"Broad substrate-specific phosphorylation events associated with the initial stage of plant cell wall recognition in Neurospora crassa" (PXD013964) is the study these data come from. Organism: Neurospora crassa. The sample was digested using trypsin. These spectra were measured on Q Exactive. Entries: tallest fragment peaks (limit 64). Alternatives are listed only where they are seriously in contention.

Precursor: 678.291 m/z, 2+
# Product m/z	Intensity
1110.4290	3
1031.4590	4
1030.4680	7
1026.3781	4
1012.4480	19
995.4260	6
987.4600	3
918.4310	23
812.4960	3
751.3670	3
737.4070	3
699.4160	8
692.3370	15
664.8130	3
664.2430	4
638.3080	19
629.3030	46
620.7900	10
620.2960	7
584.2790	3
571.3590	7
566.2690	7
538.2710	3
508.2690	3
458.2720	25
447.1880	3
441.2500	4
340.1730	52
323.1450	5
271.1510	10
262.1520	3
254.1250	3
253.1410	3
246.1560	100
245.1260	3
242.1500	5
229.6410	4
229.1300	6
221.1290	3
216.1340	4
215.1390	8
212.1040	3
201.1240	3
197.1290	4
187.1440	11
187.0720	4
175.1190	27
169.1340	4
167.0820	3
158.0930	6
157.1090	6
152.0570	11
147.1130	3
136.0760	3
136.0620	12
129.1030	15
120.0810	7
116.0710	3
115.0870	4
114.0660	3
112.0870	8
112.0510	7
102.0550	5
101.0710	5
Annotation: 175.1190 y1 +R; 246.1560 y2 +A; 692.3370 y6; 918.4310 y8 +PE; 271.1510 b2 +RN; 664.2430 b5 +S[+79.9663]PE; 1110.4290 b9; 157.1090 y1-H2O; 158.0930 y1-NH3; 229.1300 y2-NH3; 987.4600 y9-H3PO4; 253.1410 b2-H2O; 254.1250 b2-NH3; 340.1730 b3-H3PO4; 566.2690 b5-H3PO4; 1012.4480 b9-H3PO4; 629.3030 prec-H3PO4^2+; 187.0720 int DA; 245.1260 int PF; 447.1880 int PFSD; 102.0550 imm. E; 112.0870 imm. R-NH3; 120.0810 imm. F
Top candidate: RNS[+79.9663]PEPFSDAR, probability 0.99
Chemical formula: C53H83N18O22P; Theoretical neutral mass: 1354.5667 Da; Share of listed intensity explained: 60%; Bond coverage: 5 of 10; Protein: RRM domain-containing protein (NCU07421, Q7S1F3); Protein positions: 85-95; Species: Neurospora crassa